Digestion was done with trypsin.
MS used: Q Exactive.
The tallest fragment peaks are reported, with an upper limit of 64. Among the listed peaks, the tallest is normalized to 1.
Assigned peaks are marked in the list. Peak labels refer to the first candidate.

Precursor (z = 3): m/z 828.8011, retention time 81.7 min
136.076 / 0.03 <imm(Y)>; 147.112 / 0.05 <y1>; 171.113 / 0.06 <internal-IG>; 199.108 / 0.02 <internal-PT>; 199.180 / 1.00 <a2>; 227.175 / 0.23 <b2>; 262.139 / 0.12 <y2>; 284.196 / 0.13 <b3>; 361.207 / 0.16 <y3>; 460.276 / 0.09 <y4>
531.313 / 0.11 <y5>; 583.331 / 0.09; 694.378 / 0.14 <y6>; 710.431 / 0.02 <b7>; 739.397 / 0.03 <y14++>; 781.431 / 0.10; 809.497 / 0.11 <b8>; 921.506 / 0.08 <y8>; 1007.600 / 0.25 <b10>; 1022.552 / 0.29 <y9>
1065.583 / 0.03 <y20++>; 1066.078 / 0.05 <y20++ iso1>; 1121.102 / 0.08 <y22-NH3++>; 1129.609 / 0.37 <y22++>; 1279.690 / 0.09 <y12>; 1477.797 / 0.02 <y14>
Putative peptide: LIGAAQRVPTPTGSLTNLYAVVDK
ID confidence: 99%
Other contenders: -
Formula: C111H186N30O34
Precursor error: +2.7 ppm
Backbone bonds with an ion: 15 of 23
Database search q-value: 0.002